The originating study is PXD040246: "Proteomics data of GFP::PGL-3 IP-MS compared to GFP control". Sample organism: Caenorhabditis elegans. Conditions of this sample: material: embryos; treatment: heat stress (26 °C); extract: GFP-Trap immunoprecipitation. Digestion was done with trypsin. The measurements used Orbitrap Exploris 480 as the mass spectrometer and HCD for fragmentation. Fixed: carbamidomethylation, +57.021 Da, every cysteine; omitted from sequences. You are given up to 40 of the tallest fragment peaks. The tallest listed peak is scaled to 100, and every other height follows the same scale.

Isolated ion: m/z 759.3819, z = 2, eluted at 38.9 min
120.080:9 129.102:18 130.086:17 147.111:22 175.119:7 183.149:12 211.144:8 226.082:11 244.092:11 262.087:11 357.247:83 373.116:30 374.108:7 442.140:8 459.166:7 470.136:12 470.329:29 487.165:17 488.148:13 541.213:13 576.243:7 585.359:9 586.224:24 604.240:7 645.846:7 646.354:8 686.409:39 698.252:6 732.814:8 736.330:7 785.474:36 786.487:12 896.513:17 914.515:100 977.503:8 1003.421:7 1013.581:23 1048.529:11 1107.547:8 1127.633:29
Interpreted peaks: 129.102 y1-H2O, 130.086 y1-NH3, 147.111 y1, 183.149 internal LP-CO, 211.144 internal LP, 226.082 b2-H2O, 244.092 b2, 262.087 internal NM(+15.99), 357.247 y3, 373.116 b3-H2O, 374.108 b3-NH3, 470.329 y4, 487.165 b4-H2O, 488.148 b4-NH3, 576.243 a5, 585.359 y5, 586.224 b5-H2O, 604.240 b5, 686.409 y6, 785.474 y7, 896.513 y8-H2O, 914.515 y8, 1013.581 y9, 1127.633 y10
Rank 1: ENM(+15.99)NVEVTDLPIK
Chance of being right: 99%
Other contenders: none found
Mods: oxidation on M3; Formula: C64H108N16O24S; Calculated mass: 1516.7443 Da; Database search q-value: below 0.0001; Source protein: Nuclear pore complex protein 14 (npp-14, Q17602); Precursor neutral mass: 1516.749 Da; Residues the ladder does not order: E1-N2, P11-I12